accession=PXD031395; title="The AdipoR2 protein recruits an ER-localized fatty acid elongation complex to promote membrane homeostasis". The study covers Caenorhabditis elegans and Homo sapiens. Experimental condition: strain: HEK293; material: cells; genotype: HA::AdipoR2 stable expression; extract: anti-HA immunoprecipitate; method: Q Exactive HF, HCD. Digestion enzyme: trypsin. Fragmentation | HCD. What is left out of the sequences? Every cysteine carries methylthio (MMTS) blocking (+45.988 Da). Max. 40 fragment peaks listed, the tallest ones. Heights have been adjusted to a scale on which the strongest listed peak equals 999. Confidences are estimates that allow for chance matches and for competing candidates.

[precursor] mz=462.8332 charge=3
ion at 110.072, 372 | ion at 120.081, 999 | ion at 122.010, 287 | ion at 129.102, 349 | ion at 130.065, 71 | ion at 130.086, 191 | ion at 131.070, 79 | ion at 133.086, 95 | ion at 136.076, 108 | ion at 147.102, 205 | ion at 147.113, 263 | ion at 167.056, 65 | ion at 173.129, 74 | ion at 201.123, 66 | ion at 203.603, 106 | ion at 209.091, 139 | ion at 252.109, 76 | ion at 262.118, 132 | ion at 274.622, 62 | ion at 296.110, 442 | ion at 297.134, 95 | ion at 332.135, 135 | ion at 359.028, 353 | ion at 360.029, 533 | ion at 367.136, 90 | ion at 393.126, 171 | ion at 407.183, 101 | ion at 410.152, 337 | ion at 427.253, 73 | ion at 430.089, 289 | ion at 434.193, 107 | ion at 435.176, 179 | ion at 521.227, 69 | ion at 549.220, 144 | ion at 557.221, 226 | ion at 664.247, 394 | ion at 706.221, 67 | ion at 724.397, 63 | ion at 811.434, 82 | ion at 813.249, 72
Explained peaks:
147.113 → y1 +K
296.110 → y2 +C
410.152 → y3 +N
557.221 → y4 +F
706.221 → y5 +C
129.102 → y1-H2O
130.086 → y1-NH3
393.126 → y3-NH3
297.134 → b2-H2O
434.193 → b3-H2O
435.176 → b3-NH3
549.220 → b4-NH3
274.622 → b4-H2O²⁺
664.247 → b5-NH3
332.135 → b5-H2O²⁺
813.249 → b6-NH3
252.109 → internal HN
262.118 → internal FN
367.136 → internal HND
110.072 → immonium H
120.081 → immonium F
Peptide matches:
* QWHNDCFNCK (secure, 99%)
Modified residues: only the fixed ones; Calculated mass: 1385.4774 Da; Precursor mass error: +0.3 ppm; Bond coverage: 5 of 9; Protein: Four and a half LIM domains protein 2 (FHL2, Q14192); Species: Homo sapiens